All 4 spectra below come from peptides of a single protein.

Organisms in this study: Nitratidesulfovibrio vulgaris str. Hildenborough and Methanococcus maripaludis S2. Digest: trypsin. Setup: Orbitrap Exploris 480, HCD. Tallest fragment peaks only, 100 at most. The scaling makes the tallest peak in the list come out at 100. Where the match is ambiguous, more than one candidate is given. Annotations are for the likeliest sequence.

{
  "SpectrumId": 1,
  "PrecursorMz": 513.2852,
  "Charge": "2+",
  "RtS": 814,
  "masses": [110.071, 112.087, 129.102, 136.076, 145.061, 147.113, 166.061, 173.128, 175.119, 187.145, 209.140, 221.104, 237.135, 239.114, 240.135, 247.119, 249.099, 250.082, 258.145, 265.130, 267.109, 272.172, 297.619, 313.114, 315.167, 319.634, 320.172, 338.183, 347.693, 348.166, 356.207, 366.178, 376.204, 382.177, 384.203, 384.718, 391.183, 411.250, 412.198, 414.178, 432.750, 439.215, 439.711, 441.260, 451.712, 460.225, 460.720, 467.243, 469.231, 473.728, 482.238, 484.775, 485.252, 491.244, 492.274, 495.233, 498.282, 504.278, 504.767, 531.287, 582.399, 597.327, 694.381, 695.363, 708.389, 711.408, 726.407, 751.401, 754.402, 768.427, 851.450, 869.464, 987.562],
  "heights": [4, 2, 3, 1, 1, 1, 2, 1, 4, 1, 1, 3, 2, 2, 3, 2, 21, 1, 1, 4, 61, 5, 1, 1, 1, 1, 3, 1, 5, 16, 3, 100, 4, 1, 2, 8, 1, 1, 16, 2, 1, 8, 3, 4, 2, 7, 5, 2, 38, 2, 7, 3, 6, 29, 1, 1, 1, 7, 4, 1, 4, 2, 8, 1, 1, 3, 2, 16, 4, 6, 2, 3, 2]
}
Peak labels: 175.119 [y(1)], 272.172 [y(2)], 711.408 [y(5)], 356.207 [y(5)^2+], 768.427 [y(6)], 384.718 [y(6)^2+], 441.260 [y(7)^2+], 484.775 [y(8)^2+], 145.061 [b(2)], 258.145 [b(3)], 315.167 [b(4)], 754.402 [b(7)], 851.450 [b(8)], 411.250 [y(3)-NH3], 597.327 [y(4)-NH3], 694.381 [y(5)-NH3], 347.693 [y(5)-NH3^2+], 751.401 [y(6)-NH3], 376.204 [y(6)-NH3^2+], 432.750 [y(7)-NH3^2+], 240.135 [b(3)-H2O], 726.407 [a(7)], 504.278 [precursor-H2O^2+], 112.087 [imm(R-NH3)]
Assignment: GSIGPWRPR - 0.99

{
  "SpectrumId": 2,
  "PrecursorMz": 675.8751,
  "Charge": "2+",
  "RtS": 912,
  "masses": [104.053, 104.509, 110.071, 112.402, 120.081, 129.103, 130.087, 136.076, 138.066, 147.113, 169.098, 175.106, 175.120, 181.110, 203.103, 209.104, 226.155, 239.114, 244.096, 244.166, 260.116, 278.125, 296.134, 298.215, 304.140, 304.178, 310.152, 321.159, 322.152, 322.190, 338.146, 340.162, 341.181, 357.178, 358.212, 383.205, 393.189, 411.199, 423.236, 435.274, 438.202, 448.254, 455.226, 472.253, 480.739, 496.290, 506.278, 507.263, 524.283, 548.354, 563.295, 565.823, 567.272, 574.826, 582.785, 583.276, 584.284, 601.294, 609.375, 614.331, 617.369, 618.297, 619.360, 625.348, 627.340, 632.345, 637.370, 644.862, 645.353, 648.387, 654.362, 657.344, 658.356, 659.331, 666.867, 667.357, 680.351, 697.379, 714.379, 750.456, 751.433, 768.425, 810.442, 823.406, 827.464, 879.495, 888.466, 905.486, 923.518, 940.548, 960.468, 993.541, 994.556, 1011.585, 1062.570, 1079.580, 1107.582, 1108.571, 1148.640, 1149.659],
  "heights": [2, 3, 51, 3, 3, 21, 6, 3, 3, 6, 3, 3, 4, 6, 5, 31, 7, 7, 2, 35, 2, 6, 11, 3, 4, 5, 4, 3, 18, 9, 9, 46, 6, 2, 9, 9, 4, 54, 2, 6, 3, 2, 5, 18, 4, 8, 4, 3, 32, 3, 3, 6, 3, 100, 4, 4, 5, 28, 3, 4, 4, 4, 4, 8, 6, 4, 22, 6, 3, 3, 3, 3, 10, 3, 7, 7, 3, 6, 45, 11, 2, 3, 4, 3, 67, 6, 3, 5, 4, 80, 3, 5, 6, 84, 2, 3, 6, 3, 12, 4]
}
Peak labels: 147.113 [y(1)], 244.166 [y(2)], 358.212 [y(3)], 472.253 [y(4)], 601.294 [y(5)], 714.379 [y(6)], 827.464 [y(7)], 940.548 [y(8)], 1011.585 [y(9)], 1148.640 [y(10)], 574.826 [y(10)^2+], 625.348 [y(11)^2+], 203.103 [b(2)], 340.162 [b(3)], 411.199 [b(4)], 524.283 [b(5)], 637.370 [b(6)], 750.456 [b(7)], 879.495 [b(8)], 993.541 [b(9)], 1107.582 [b(10)], 129.103 [y(1)-H2O], 130.087 [y(1)-NH3], 226.155 [y(2)-H2O], 341.181 [y(3)-NH3], 455.226 [y(4)-NH3], 810.442 [y(7)-NH3], 923.518 [y(8)-NH3], 994.556 [y(9)-NH3], 565.823 [y(10)-H2O^2+], 322.152 [b(3)-H2O], 393.189 [b(4)-H2O], 506.278 [b(5)-H2O], 619.360 [b(6)-H2O], 175.106 [a(2)], 383.205 [a(4)], 496.290 [a(5)], 609.375 [a(6)], 1079.580 [a(10)], 666.867 [precursor-H2O^2+], 667.357 [precursor-NH3^2+], 181.110 [int(HA-CO)], 209.104 [int(HA)], 239.114 [int(TH)], 244.096 [int(EN)], 298.215 [int(ALL)], 310.152 [int(THA)], 322.190 [int(HAL)], 357.178 [int(IEN)], 423.236 [int(THAL)], 435.274 [int(HALL)], 110.071 [imm(H)]
Assignment: TTHALLIENNPK - 0.99

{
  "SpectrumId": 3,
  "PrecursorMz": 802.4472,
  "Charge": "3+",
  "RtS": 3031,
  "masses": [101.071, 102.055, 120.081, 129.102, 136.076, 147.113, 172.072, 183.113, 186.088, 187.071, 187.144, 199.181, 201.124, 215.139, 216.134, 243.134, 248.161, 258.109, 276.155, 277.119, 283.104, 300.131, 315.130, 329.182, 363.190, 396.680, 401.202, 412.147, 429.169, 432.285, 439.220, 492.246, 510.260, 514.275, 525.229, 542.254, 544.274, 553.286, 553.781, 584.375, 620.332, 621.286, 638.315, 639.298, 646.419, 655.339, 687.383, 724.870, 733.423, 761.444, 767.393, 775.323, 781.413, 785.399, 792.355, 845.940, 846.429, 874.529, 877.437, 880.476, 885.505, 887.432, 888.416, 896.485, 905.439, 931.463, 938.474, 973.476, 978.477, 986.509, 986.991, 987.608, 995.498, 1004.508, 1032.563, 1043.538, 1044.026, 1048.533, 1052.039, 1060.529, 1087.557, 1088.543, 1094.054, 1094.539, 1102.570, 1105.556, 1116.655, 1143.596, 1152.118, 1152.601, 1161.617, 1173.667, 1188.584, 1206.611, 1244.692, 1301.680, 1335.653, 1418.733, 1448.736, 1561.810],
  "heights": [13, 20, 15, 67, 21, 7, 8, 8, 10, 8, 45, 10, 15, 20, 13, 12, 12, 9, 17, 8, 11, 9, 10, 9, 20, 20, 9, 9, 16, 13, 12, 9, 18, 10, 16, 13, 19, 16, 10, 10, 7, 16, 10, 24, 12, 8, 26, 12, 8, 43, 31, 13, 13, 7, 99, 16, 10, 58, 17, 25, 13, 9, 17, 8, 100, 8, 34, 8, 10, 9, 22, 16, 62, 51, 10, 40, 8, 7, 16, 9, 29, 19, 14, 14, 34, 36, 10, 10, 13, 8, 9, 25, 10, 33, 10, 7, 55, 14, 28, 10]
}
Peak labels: 147.113 [y(1)], 248.161 [y(2)], 432.285 [y(4)], 646.419 [y(6)], 761.444 [y(7)], 874.529 [y(8)], 987.608 [y(9)], 1116.655 [y(10)], 1173.667 [y(11)], 1244.692 [y(12)], 687.383 [y(13)^2+], 584.375 [b(6)], 885.505 [b(9)], 1032.563 [b(10)], 1161.617 [b(11)], 1418.733 [b(14)], 880.476 [b(17)^2+], 129.102 [y(1)-H2O], 1143.596 [b(11)-H2O], 102.055 [imm(E)], 120.081 [imm(F)]
Assignment: GKTLAISDVFEAGEIIDTLAITK - 0.99

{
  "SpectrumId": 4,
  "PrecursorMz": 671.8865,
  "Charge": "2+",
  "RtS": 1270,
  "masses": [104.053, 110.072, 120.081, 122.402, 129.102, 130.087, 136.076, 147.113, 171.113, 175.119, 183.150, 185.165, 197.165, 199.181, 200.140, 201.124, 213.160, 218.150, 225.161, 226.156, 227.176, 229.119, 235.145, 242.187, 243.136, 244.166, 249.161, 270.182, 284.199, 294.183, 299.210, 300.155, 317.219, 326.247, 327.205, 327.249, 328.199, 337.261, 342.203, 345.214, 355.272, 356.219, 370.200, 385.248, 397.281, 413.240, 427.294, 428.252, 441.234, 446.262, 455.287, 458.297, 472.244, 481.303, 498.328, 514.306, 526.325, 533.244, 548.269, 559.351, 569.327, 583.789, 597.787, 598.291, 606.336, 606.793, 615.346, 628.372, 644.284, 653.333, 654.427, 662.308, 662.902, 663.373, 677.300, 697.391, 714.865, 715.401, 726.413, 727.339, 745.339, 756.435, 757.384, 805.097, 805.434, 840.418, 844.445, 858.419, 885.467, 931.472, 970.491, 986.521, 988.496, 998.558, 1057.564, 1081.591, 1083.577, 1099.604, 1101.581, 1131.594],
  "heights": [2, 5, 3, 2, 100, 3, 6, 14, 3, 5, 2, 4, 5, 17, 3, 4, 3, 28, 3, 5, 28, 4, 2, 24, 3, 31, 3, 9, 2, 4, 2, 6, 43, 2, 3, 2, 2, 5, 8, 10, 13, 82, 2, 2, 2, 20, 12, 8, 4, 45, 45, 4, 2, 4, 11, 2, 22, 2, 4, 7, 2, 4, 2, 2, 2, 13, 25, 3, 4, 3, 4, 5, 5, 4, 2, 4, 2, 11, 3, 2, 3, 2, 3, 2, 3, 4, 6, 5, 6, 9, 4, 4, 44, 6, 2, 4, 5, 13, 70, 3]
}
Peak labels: 147.113 [y(1)], 244.166 [y(2)], 345.214 [y(3)], 458.297 [y(4)], 715.401 [y(7)], 844.445 [y(8)], 931.472 [y(9)], 988.496 [y(10)], 1101.581 [y(11)], 615.346 [y(12)^2+], 242.187 [b(2)], 355.272 [b(3)], 628.372 [b(6)], 756.435 [b(8)], 885.467 [b(9)], 998.558 [b(10)], 1099.604 [b(11)], 129.102 [y(1)-H2O], 130.087 [y(1)-NH3], 226.156 [y(2)-H2O], 327.205 [y(3)-H2O], 569.327 [y(5)-H2O], 697.391 [y(7)-H2O], 970.491 [y(10)-H2O], 1083.577 [y(11)-H2O], 606.336 [y(12)-H2O^2+], 225.161 [b(2)-NH3], 337.261 [b(3)-H2O], 370.200 [b(8)-NH3^2+], 1081.591 [b(11)-H2O], 663.373 [precursor-NH3^2+], 299.210 [int(KLG)], 441.234 [int(EITP)]
Assignment: LKLGSEGAEITPK - 0.99

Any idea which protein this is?
Large ribosomal subunit protein uL3 (rpl3, Q6LX10, Methanococcus maripaludis).

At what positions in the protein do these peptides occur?
TTHALLIENNPK (49-60), GKTLAISDVFEAGEIIDTLAITK (180-202), GSIGPWRPR (232-240), LKLGSEGAEITPK (265-277).

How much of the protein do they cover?
17% (57 of 334 residues).